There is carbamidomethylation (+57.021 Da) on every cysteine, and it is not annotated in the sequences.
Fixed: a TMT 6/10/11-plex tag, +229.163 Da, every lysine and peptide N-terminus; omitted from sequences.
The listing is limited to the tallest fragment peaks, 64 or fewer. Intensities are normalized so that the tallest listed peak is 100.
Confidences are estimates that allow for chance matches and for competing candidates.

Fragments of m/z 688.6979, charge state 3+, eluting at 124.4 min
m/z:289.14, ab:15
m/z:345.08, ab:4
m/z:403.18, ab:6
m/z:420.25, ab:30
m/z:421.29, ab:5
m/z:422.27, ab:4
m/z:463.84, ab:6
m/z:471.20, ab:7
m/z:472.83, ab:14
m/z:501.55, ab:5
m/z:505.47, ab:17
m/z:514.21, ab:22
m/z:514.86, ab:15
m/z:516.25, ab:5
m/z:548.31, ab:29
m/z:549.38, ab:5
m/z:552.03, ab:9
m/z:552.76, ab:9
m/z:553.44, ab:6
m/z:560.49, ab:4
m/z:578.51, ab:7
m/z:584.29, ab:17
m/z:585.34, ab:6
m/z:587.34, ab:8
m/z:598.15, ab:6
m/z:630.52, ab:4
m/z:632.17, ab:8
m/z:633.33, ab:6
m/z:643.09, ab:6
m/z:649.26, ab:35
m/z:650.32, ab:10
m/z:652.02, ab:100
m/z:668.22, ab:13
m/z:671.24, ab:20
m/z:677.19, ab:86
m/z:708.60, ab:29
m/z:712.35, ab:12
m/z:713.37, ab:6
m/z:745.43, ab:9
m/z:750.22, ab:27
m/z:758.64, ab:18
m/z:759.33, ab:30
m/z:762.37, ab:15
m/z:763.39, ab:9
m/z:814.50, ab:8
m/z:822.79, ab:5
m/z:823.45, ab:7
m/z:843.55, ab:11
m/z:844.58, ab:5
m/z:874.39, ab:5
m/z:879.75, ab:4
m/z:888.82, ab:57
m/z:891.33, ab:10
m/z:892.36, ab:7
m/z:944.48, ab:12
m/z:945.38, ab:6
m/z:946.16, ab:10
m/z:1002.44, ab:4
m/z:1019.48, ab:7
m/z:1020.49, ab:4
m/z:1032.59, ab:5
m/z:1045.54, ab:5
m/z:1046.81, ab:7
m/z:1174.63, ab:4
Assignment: QLIQMTTQELTQMNR (99%)
PTMs: only the fixed ones
Precursor mass error: +0.6 ppm
Matched intensity: 70%
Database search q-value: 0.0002
Organism: Paratrimastix pyriformis
Stretches of unproven order: Q1-L2, N14-R15
Fragment matches: 289.14 y2; 403.18 y3-NH3; 420.25 y3; 421.29 y3 M+1; 471.20 b2; 514.21 b7-H2O++; 548.31 y4; 549.38 y4 M+1; 584.29 b3; 585.34 b3 M+1; 587.34 b8++; 632.17 y5-NH3; 649.26 y5; 650.32 y5 M+1; 652.02 b9++; 677.19 y11++; 708.60 b10++; 712.35 b4; 713.37 b4 M+1; 745.43 y6-NH3; 759.33 b11++; 762.37 y6; 763.39 y6 M+1; 843.55 b5; 844.58 b5 M+1; 888.82 b13++; 891.33 y7; 892.36 y7 M+1; 944.48 b6; 945.38 b6 M+1; 1019.48 y8; 1020.49 y8 M+1; 1045.54 b7

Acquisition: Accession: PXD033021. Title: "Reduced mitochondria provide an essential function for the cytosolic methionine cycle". Sampled organism(s): Paratrimastix pyriformis. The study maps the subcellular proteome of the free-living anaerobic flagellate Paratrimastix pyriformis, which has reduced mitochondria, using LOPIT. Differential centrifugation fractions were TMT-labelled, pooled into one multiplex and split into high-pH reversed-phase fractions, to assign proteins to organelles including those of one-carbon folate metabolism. Conditions of this sample: material: cells; tmt channels: differential centrifugation subcellular fractions (LOPIT). The sample was digested using trypsin. The instrument in this experiment was Orbitrap Fusion; ions were fragmented by CID. Fragment m/z values are accurate only to about 0.5.